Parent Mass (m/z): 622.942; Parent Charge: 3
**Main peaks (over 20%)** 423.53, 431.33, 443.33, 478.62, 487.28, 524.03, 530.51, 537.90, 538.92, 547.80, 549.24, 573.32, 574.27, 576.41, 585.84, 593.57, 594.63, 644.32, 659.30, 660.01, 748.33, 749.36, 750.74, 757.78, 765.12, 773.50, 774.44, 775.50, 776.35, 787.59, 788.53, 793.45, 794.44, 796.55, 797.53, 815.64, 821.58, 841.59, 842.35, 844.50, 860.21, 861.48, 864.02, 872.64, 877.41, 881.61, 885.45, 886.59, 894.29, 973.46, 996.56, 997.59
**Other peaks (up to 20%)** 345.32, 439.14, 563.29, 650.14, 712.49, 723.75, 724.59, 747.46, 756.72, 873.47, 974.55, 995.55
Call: SGLSDLAESLTNDNETNS
Posterior probability: 0.90
Monoisotopic mass: 1865.8127 Da
Matched intensity: 23%
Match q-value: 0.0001
From protein: THO complex subunit 1 (THOC1, Q96FV9)
Organism: Homo sapiens
Neutral mass: 1865.804 Da
Order not shown by the fragments: S1-L6, E8-L10, D13-N17
Peak identities:
* 793.45 = y7+
* 894.29 = y8+
* 573.32 = b6+
* 644.32 = b7+
* 973.46 = b10+
* 487.28 = b10++
* 537.90 = b11++
* 594.63 = b12++
* 881.61 = b17++
* 773.50 = b8+ or b15++
* 794.44 = y7+ isotope
* 974.55 = b10+ isotope

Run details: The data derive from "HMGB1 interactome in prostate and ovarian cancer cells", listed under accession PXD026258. Species sampled: Homo sapiens. Sample conditions: strain: PC-3; material: cancer cells; treatment: anti-THOC5 immunoprecipitation. enzyme=trypsin. Instrument and fragmentation method: LTQ Orbitrap Velos, CID. Low-resolution MS/MS; allow 0.5 m/z on fragment masses.